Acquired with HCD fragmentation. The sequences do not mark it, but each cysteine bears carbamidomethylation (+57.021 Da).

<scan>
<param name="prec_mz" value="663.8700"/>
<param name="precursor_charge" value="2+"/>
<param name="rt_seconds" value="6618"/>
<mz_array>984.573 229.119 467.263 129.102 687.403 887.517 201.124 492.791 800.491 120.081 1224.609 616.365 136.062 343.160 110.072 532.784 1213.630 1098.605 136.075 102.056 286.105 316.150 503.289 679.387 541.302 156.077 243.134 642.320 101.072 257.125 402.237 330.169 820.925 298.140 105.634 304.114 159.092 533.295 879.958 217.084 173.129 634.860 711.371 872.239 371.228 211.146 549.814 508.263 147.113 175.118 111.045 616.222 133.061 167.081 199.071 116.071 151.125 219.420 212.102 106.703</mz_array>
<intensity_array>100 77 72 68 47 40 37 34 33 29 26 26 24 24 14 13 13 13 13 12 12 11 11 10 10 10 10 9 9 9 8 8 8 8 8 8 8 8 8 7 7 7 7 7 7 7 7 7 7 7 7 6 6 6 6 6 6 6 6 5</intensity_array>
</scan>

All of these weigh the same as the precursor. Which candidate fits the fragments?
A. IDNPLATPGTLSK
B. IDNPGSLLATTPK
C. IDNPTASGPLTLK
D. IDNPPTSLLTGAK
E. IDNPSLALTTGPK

Option E: IDNPSLALTTGPK.

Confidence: 0.99
Assignments: 984.57 [y10], 229.12 [b2], 129.10 [y1-H2O], 687.40 [y7], 887.52 [y9], 201.12 [a2], 492.79 [y10++], 800.49 [y8], 616.37 [y6], 343.16 [b3], 1213.63 [y12], 1098.61 [y11], 503.29 [y5], 541.30 [y11-NH3++], 402.24 [y4], 711.37 [b7], 549.81 [y11++], 147.11 [y1], 212.10 [NP internal]